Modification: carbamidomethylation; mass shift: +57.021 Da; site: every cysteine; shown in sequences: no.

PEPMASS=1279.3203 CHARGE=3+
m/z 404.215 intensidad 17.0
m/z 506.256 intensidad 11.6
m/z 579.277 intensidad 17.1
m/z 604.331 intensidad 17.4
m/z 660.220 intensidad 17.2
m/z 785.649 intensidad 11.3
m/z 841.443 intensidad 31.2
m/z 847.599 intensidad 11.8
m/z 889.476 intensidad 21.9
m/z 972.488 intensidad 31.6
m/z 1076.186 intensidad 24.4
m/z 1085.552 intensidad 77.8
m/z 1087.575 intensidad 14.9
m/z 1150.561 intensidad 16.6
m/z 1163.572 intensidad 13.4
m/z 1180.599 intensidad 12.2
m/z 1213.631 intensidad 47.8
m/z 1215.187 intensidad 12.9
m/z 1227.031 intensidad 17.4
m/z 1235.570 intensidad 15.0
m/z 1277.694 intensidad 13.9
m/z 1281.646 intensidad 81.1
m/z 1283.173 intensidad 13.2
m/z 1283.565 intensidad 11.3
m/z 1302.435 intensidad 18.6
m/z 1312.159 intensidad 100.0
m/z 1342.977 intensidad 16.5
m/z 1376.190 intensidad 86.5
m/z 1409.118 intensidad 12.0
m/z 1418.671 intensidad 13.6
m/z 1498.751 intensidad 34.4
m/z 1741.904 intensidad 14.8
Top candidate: ENISNAIVMIQPSLTSYSFNSGPQAALLDVASIAADK 0.60
Precursor neutral mass: 3834.939 Da
Marked peaks: y4 = 404.215, y6 = 604.331, b8 = 841.443, y9 = 889.476, b9 = 972.488, b10 = 1085.552, y23^2 = 1163.572, b11 = 1213.631, y26^2 = 1312.159, y27^2 = 1376.190

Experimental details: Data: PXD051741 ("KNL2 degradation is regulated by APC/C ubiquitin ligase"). Organism(s): Arabidopsis thaliana. Recorded for this sample: extract: IgG bead affinity purification, in-gel tryptic digest. The proteins underwent trypsin digestion. Tandem mass spectra were obtained on maXis.